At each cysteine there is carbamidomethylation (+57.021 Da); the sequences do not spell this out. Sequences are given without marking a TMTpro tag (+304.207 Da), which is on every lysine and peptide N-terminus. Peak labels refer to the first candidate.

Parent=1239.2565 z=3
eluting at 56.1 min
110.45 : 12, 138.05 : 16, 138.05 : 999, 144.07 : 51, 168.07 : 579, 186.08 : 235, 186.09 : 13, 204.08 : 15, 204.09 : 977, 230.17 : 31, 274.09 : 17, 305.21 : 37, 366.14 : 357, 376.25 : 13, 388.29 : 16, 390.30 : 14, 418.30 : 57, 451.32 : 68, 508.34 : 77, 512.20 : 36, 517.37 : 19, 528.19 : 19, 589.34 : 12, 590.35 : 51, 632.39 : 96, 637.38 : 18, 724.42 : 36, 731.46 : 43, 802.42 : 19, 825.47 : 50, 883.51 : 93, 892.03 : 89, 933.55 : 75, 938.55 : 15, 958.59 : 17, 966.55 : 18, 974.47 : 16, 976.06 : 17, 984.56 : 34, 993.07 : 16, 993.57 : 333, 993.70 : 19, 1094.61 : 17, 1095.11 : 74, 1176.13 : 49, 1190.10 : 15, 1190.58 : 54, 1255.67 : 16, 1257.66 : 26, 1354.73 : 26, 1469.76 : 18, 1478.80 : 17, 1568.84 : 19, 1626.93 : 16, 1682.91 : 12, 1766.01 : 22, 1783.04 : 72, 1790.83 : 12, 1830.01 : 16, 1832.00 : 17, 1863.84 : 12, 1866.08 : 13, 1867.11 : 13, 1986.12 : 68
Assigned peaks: 138.05 HexNAc fragment | 144.07 HexNAc fragment | 168.07 HexNAc-2H2O | 186.08 HexNAc-H2O | 204.09 HexNAc | 305.21 tag ion | 366.14 HexHexNAc | 390.30 a1 | 418.30 b1 | 451.32 y1 | 508.34 y2 | 512.20 HexHexNAcFuc | 517.37 b2 | 528.19 Hex2HexNAc | 632.39 b3 | 637.38 y3 | 724.42 y4 | 731.46 b4 | 825.47 y5 | 892.03 Y0(2+) | 938.55 y6 | 958.59 b6 | 993.57 Y1(2+) | 1095.11 Y2(2+) | 1176.13 Y3(2+) | 1783.04 Y0 | 1986.12 Y1
Peptide: IVDVN[+1930.6923]LTSEGK picked at isotope +2 (prob. 0.90)
Matched intensity: 84% | Bonds covered: 10 of 10 | Source protein: Transmembrane 9 superfamily member 3 (TM9SF3, Q9HD45) | Neutral mass: 3714.748 Da (M+2 peak)

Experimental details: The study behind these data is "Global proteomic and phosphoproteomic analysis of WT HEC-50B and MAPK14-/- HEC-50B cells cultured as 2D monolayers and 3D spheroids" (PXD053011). Material from Homo sapiens was analysed. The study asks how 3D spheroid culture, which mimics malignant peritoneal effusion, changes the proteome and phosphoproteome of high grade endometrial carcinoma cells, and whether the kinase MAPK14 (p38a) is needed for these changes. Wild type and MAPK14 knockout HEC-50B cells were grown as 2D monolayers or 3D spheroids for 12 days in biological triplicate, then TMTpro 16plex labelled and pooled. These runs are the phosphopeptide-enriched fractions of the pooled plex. Sample conditions: strain: HEC-50B; material: cells; time: 12 days culture; extract: phosphopeptides (Fe-NTA enrichment); mixed conditions: wild type and MAPK14 knockout, 2D monolayer and 3D spheroid; fraction: 1. For digestion, trypsin was used. The spectra come from Orbitrap Exploris 480, and fragmentation was by HCD.